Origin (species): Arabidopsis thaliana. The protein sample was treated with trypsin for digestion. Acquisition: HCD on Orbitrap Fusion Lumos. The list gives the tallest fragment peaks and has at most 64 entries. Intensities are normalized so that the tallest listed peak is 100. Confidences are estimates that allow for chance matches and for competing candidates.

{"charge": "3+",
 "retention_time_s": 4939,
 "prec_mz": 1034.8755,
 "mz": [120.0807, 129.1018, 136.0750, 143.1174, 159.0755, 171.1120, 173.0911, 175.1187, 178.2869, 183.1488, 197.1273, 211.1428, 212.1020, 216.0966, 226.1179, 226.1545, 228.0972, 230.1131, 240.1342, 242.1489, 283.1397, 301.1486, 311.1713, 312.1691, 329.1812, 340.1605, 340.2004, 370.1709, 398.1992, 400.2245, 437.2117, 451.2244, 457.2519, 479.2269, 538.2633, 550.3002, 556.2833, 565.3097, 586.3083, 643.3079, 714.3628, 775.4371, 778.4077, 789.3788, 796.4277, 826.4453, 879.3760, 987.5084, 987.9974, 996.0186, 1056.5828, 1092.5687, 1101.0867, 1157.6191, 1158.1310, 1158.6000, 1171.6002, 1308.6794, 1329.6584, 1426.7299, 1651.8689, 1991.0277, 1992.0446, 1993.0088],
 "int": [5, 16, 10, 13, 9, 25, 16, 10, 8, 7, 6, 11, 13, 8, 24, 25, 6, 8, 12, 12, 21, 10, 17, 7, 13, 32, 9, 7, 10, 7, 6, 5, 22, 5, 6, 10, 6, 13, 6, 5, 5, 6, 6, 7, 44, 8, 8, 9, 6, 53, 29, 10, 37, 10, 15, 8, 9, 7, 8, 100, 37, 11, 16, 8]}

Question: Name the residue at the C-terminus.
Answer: The residue is arginine (R).

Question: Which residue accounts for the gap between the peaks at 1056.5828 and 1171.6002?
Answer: The gap is 115.0174, which matches aspartate (D), residue mass 115.0269.

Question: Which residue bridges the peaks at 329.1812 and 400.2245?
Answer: It works out to 71.0433, which fits alanine (A) (residue mass 71.0371).

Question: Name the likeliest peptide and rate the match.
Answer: VAASASSSQLPLPQNPKPSADFLPLEGGPAR, 99%

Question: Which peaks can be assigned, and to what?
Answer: immonium F at 120.0807, a2 at 143.1174, internal AS at 159.0755, b2 at 171.1120, y1 at 175.1187, internal LP-CO at 183.1488, internal LP at 211.1428, internal NP at 212.1020, internal SQ at 216.0966, internal PQ at 226.1179, internal PK at 226.1545, internal AAS at 230.1131, b3 at 242.1489, internal GGPA at 283.1397, internal AASA at 301.1486, b4-H2O at 311.1713, b4 at 329.1812, internal PQN at 340.1605, b5 at 400.2245, internal PQNP at 437.2117, y5 at 457.2519, internal PLPQN at 550.3002, internal PQNPK at 565.3097, y11++ at 586.3083, b8-H2O at 643.3079, y8-H2O at 778.4077, b9 at 789.3788, y8 at 796.4277, y16++ at 826.4453, y19-NH3++ at 987.5084, y19++ at 996.0186, y10 at 1056.5828, y21-NH3++ at 1092.5687, y21++ at 1101.0867, y22++ at 1157.6191, y22++ M+1 at 1158.1310, y11 at 1171.6002, y25++ at 1308.6794, y14 at 1426.7299, y16 at 1651.8689, y19 at 1991.0277, y19 M+1 at 1992.0446

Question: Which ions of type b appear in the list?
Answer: b2, b3, b4, b5 and b9.